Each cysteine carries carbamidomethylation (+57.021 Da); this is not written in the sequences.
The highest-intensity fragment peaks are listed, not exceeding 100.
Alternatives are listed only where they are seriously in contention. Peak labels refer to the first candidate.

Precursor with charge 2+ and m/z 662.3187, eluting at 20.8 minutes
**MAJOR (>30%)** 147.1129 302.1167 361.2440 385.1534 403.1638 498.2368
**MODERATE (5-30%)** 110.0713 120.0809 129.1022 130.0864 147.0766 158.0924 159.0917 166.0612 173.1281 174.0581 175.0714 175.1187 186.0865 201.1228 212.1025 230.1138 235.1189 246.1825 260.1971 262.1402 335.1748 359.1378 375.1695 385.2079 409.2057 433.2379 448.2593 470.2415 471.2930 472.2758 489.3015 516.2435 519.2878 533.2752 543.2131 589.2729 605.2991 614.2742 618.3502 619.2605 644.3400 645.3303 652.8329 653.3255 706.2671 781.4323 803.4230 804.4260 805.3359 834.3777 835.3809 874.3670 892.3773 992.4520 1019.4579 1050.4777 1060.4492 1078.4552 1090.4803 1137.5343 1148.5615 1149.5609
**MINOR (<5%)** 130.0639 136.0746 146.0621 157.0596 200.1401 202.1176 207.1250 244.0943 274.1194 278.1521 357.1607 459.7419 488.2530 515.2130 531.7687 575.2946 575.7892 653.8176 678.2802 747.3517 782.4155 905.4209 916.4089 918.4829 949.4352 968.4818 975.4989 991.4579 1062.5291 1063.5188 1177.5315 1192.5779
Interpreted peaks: 147.1129: y1, 110.0713: immonium H, 159.0917: immonium W, 129.1022: y1-H2O, 1149.5609: y10, 130.0864: y1-NH3, 874.3670: b9-H2O, 805.3359: b8, 246.1825: y2, 892.3773: b9, 706.2671: b7, 781.4323: y6, 589.2729: b11²⁺, 1060.4492: b10-H2O, 653.3255: precursor-H2O²⁺, 543.2131: b6, 519.2878: y4, 147.0766: a2, 1078.4552: b10, 175.0714: b2, 618.3502: y5, 488.2530: y8²⁺, 575.2946: y10²⁺, 1062.5291: y9, 531.7687: y9²⁺, 459.7419: y7²⁺, 678.2802: a7, 244.0943: b3-H2O, 653.8176: precursor-NH3²⁺, 918.4829: y7, 157.0596: b2-H2O, 975.4989: y8, 136.0746: immonium Y, 1177.5315: b11
Proposed sequence: SSSSGHYVSWVK - confident
Mods: none; Formula: C59H86N16O19; Calculated monoisotopic mass: 1322.6255 Da; Mass error: -2.0 ppm; Share of listed intensity explained: 26%; Backbone bonds with an ion: 10 of 11; Protein match: Ubiquitin carboxyl-terminal hydrolase 14 (USP14, Q0IIF7); Protein positions: 430-441; Species: Bos taurus; Order not shown by the fragments: none

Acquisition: The material is from Bos taurus. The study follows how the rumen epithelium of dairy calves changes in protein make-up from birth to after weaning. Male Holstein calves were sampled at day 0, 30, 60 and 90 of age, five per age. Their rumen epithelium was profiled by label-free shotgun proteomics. Sample details: strain: Holstein; material: rumen epithelium. The proteins had been digested by trypsin. Instrument: Q Exactive HF (fragmentation by HCD).